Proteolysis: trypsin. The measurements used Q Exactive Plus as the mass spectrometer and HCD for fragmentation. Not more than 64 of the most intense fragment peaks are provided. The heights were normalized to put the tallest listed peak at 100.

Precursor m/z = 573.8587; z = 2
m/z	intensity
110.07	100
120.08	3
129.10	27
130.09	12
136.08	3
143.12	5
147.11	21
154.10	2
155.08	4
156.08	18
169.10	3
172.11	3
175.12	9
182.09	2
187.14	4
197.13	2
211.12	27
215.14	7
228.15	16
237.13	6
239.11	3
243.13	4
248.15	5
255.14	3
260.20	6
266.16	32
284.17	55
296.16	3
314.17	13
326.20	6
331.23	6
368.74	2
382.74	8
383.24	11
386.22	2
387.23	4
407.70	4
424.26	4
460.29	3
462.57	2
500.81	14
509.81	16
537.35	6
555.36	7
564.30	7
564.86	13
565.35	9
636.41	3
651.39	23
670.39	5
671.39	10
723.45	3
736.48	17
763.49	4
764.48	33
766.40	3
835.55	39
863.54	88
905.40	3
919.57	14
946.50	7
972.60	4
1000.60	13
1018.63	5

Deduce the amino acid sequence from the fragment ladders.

With a charge of 2+, the precursor at m/z 573.8587 amounts to 1145.703 Da as a neutral molecule.

y fragments, read from the C-terminus, starting with one water and one proton (19.018):
y1 147.11: +128.09 = K
y2 284.17: +137.06 = H
y3 383.24: +99.07 = V
y? 723.45: +340.21 = a gap, left open
y? 919.57: +196.12 = a gap that fits P + V (order open)
Last y -> MH+ (whole peptide): 227.14 = a gap that fits A + R, or L/I + N, or Q + V (order open)

From a start of one proton (1.007), the b ions read from the N-terminal end:
b2 228.15: +227.14 = a gap that fits A + R, or L/I + N, or Q + V (order open)
b4 424.26: +196.11 = a gap that fits P + V (order open)
b5 537.35: +113.09 = L/I
b6 651.39: +114.04 = N
b7 764.48: +113.09 = L/I
b8 863.54: +99.06 = V
b9 1000.60: +137.06 = H
The gap from the last b ion to the whole peptide (MH+, less water) is 128.10, which corresponds to K

Sequence with mass gaps: {227.14}{196.11}LNLVHK. L stands for leucine or isoleucine, which have the same mass.

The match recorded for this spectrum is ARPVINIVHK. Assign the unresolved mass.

227.14 = AR (calculated 227.138)
196.11 = PV (calculated 196.121)
Peptide mass: 1145.703 Da (calculated).

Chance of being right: 0.99
Explained peaks:
147.11  y1
284.17  y2
383.24  y3
723.45  y6
919.57  y8
460.29  y8++
228.15  b2
424.26  b4
537.35  b5
651.39  b6
326.20  b6++
764.48  b7
382.74  b7++
863.54  b8
1000.60  b9
500.81  b9++
129.10  y1-H2O
130.09  y1-NH3
266.16  y2-H2O
211.12  b2-NH3
736.48  a7
835.55  a8
972.60  a9
564.86  prec-H2O++
197.13  int. PV
237.13  int. VH
636.41  int. PVINIV
110.07  immonium H